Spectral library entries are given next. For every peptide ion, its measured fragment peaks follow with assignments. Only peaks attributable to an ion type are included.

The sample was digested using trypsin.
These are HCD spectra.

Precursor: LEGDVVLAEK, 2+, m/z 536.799
129.102 81 y1-H2O
130.086 27 y1-NH3
147.113 51 y1
215.139 100 a2
243.134 42 b2
258.146 9 y2-H2O
272.126 10 int(GDV)
276.156 10 y2
347.190 24 y3
371.192 11 int(GDVV)
460.278 27 y4
559.346 17 y5
830.463 90 y8
941.494 7 y9-H2O
959.507 39 y9
Confidence: firm, 99%

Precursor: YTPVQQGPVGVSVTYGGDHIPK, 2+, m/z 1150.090
129.102 10 y1-H2O
169.134 53 int(PV-CO)
197.128 38 int(PV)
226.154 12 y2-H2O
237.124 12 a2
244.166 74 y2
251.150 12 int(HI)
257.124 23 int(QQ)
265.118 15 b2
325.187 100 int(PVQ)
344.161 22 b3-H2O
357.250 10 y3
453.246 50 int(PVQQ)
461.242 14 b4
494.311 24 y4
510.267 27 int(PVQQG)
589.299 16 b5
666.364 10 y6
699.348 14 b6-H2O
717.356 18 b6
723.381 21 y7
756.371 10 b7-H2O
774.382 13 b7
886.440 17 y8
910.971 11 y18-H2O 2+
911.466 19 y18-NH3 2+
987.491 33 y9
1018.037 77 y20 2+
1141.586 12 p-NH3 2+
1173.592 71 y11
1272.656 15 y12
1311.662 11 y13-H2O
1329.681 66 y13
1525.802 60 y15
1582.823 100 y16
1693.866 34 y17-NH3
1710.897 23 y17
1821.922 16 y18-NH3
1838.942 11 y18
Confidence: firm, 99%